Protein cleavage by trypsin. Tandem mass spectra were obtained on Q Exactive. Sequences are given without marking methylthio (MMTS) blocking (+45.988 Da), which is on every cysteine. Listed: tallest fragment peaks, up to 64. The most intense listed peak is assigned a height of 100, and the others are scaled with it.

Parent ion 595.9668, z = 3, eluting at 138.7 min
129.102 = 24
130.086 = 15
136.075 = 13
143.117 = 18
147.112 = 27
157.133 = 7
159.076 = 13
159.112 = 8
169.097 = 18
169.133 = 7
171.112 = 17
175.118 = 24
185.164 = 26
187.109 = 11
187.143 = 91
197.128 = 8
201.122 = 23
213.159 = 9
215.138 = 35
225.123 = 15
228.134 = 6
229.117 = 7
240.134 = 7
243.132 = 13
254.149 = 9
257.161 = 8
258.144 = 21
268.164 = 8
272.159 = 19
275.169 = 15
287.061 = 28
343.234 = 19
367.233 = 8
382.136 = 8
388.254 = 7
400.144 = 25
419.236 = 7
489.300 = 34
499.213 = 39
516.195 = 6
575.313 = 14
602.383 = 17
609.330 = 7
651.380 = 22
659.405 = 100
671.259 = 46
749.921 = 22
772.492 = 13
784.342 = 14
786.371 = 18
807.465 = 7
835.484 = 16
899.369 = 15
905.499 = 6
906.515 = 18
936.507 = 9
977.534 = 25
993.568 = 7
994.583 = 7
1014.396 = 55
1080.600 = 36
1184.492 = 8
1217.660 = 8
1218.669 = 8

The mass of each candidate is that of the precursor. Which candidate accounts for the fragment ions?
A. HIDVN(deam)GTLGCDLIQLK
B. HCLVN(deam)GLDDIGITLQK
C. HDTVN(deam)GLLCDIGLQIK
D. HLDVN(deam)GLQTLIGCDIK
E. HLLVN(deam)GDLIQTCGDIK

It is B, HCLVN(deam)GLDDIGITLQK. Series b and y, matched ions: 3 for A, 15 for B, 3 for C, 2 for D and 1 for E.

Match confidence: 0.95
Labelled peaks:
147.112 y1
275.169 y2
388.254 y3
489.300 y4
602.383 y5
659.405 y6
772.492 y7
287.061 b2
400.144 b3
499.213 b4
671.259 b6
784.342 b7
899.369 b8
1014.396 b9
1184.492 b11
129.102 y1-H2O
130.086 y1-NH3
257.161 y2-H2O
258.144 y2-NH3
382.136 b3-H2O
143.117 internal GL-CO
171.112 internal GL
185.164 internal LV-CO
187.143 internal IT-CO
197.128 internal IT-H2O
201.122 internal LD-CO
213.159 internal LV
215.138 internal IT
229.117 internal LD
254.149 internal GIT-H2O
272.159 internal GIT